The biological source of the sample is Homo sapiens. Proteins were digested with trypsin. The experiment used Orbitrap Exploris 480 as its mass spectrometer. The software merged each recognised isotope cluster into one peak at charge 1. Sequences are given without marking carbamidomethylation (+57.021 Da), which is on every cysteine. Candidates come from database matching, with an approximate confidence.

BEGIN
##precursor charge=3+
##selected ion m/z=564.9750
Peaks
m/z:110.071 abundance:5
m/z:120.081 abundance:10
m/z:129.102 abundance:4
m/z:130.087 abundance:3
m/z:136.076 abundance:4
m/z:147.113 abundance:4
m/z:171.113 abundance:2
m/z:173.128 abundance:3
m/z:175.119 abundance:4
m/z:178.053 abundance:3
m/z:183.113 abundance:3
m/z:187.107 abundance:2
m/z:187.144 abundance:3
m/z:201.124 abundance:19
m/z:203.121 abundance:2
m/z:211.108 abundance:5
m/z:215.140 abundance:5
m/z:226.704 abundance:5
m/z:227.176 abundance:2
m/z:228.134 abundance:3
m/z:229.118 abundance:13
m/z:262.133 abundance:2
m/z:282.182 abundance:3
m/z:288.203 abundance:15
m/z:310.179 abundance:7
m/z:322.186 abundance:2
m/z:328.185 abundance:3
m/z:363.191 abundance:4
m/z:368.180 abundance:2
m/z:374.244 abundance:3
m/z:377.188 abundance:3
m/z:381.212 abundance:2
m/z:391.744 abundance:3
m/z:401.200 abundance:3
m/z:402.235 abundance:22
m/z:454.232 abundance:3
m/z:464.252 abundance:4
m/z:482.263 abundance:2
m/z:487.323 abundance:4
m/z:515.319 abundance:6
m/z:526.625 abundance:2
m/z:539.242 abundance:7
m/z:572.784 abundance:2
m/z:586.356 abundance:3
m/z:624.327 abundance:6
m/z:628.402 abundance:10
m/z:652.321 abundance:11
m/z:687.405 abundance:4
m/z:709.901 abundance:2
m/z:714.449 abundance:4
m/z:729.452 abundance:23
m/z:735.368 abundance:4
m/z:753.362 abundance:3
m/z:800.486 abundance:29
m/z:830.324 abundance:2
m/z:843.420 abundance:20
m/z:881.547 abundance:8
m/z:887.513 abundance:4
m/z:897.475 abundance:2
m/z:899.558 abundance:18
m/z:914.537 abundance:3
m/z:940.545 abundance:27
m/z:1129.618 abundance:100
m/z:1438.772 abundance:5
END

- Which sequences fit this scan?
  MVHGNITPENIILNK
Confidence in the match: near certain, 99%

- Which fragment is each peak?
  940.545: y8
652.321: b6
539.242: b5
624.327: a6
110.071: H immonium
147.113: y1
714.449: y6
129.102: y1-H2O
735.368: b7-H2O
487.323: y4
374.244: y3
130.087: y1-NH3
377.188: b7++
753.362: b7
368.180: b3
203.121: a2